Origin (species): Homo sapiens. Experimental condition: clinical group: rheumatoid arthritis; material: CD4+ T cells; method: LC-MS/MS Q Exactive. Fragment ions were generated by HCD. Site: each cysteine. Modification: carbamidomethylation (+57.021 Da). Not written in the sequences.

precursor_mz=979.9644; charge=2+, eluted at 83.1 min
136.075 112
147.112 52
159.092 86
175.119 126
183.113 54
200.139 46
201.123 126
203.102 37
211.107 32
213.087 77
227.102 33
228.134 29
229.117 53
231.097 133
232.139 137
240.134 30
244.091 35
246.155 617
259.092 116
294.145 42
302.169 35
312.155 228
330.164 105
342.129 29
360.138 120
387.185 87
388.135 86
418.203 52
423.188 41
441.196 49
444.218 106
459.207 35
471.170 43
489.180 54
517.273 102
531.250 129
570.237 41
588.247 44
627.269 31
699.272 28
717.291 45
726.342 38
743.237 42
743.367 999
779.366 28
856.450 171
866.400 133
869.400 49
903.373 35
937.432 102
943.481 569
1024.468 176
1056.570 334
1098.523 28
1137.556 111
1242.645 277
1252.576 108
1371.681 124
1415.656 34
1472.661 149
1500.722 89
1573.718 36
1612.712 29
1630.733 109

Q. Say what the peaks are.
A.
- y1, 175.119
- y2, 246.155
- y4, 418.203
- y5, 517.273
- y7, 743.367
- y8, 856.450
- y9, 943.481
- y10, 1056.570
- y11, 1242.645
- y12, 1371.681
- y13, 1500.722
- b2, 229.117
- b3, 330.164
- b4, 459.207
- b5, 588.247
- b6, 717.291
- b7, 903.373
- y7-NH3, 726.342
- b2-H2O, 211.107
- b3-H2O, 312.155
- b4-H2O, 441.196
- b5-H2O, 570.237
- a2, 201.123
- a3, 302.169
- internal TE-CO, 203.102
- internal TE-H2O, 213.087
- internal PE, 227.102
- internal TE, 231.097
- internal GDA, 244.091
- internal EE, 259.092
- internal TEE-H2O, 342.129
- internal TEE, 360.138
- internal EEE, 388.135
- internal TEEE, 489.180
- imm. W, 159.092

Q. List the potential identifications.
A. EVTEEEWLSIPEVGDAR, probability 0.99

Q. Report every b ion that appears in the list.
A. b2, b3, b4, b5, b6 and b7.

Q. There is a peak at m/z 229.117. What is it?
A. m/z 229.117: b2, the first 2 residues (EV), charge 1+.